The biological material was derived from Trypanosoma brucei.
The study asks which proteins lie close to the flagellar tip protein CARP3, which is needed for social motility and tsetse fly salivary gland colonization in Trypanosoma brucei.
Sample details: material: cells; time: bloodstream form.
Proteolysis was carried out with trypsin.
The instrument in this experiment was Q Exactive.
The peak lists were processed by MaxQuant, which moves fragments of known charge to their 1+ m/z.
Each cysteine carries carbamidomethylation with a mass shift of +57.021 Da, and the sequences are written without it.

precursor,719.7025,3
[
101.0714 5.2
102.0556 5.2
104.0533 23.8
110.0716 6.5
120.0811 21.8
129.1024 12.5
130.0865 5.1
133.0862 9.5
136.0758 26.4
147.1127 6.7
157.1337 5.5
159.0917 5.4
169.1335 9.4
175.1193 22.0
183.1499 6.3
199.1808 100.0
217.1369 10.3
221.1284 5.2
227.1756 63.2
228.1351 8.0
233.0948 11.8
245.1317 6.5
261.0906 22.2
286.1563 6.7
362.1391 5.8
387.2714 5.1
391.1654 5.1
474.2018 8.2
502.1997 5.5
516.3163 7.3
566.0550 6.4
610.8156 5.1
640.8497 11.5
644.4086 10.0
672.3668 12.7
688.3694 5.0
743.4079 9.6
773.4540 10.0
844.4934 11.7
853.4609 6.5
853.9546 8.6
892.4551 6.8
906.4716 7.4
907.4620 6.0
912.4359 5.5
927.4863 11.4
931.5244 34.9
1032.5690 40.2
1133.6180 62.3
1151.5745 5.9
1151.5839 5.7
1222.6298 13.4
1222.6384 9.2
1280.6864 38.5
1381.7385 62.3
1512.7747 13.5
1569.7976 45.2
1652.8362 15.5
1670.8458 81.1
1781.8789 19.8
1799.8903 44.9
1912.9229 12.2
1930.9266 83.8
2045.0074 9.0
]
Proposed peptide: ILMETGMTFTTSAEKEIVR (confident)
Calculated monoisotopic mass: 2156.0857 Da
Precursor error: -0.0 ppm
Explained intensity: 77%
Backbone bonds with an ion: 16 of 18
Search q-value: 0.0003
Source protein: Actin A (Tb09.211.0620, Q38E94)
Organism: Trypanosoma brucei
Neutral mass: 2156.086 Da
Stretches of unproven order: I17-V18
Marked peaks: 199.18 [a2+], 1930.93 [y17+], 1670.85 [y15+], 227.18 [b2+], 1133.62 [y10+], 1381.74 [y12+], 1569.80 [y14+], 1799.89 [y16+], 1032.57 [y9+], 1280.69 [y11+], 931.52 [y8+], 104.05 [immonium M], 261.09 [int ME], 175.12 [y1+], 120.08 [immonium F], 1781.88 [y16-H2O+], 1652.84 [y15-H2O+], 1512.77 [y13+], 1912.92 [y17-H2O+], 233.09 [int MT], 844.49 [y7+], 640.85 [y11++], 217.14 [int LM-CO], 773.45 [y6+], 644.41 [y5+], 516.32 [y4+], 245.13 [int LM], 362.14 [int MET], 102.06 [immonium E], 391.17 [int TGMT], 387.27 [y3+]